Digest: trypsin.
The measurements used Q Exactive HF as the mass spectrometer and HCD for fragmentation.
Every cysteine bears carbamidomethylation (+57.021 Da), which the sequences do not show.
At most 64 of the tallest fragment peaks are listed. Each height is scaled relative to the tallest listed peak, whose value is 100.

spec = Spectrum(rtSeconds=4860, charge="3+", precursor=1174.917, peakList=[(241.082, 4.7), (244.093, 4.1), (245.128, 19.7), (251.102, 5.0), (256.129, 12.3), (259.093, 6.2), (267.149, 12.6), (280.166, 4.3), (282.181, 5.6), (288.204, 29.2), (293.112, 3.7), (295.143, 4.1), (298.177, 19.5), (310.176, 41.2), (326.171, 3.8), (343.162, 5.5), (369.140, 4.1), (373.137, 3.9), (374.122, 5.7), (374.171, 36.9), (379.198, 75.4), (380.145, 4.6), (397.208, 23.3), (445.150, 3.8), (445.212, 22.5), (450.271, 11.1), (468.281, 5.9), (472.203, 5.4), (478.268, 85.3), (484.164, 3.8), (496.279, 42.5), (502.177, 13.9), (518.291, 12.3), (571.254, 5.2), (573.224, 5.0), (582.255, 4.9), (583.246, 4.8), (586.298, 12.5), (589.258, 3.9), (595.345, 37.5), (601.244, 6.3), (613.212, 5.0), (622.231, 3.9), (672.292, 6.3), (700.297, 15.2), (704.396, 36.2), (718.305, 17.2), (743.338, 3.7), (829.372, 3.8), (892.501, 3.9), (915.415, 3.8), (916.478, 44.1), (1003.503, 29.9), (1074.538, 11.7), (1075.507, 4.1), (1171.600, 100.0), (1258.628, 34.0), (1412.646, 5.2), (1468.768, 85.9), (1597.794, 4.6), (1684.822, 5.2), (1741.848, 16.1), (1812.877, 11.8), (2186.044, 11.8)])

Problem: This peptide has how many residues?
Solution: Peptide length = 34 residues.

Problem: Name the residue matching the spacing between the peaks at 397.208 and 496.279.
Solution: They sit 99.071 apart, and that matches valine (V) (residue mass 99.068).

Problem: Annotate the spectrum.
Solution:
288.204 → y2
518.291 → y4
704.396 → y6
916.478 → y8
1003.503 → y9
1074.538 → y10
1171.600 → y11
586.298 → y11++
1258.628 → y12
1468.768 → y14
1597.794 → y15
1684.822 → y16
1741.848 → y17
1812.877 → y18
2186.044 → y21
310.176 → b3
397.208 → b4
496.279 → b5
595.345 → b6
379.198 → b4-H2O
478.268 → b5-H2O
282.181 → a3
468.281 → a5
241.082 → internal EE-H2O
244.093 → internal QD
245.128 → internal PF
256.129 → internal SPA
259.093 → internal EE
280.166 → internal PLS-H2O
298.177 → internal PLS
343.162 → internal VQD
373.137 → internal QDE
374.122 → internal DEE
374.171 → internal PFE
472.203 → internal VQDE
502.177 → internal QDEE
589.258 → internal PFEAGS

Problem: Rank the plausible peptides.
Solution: [Gln->pyro-Glu]-QVVSVVQDEEAGLPFEAGSEPLSPASPDSVTELR
Chance of being right: 99%
Alternative assignments: none

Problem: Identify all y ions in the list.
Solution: y2, y4, y6, y8, y9, y10, y11, y12, y14, y15, y16, y17, y18 and y21.

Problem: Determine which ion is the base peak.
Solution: The ion observed at m/z 1171.600 is y11. It represents the last 11 residues (PASPDSVTELR), charge 1+.

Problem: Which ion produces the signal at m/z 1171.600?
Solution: The ion observed at m/z 1171.600 is y11. It represents the last 11 residues (PASPDSVTELR), charge 1+.

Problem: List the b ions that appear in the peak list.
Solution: b3, b4, b5 and b6.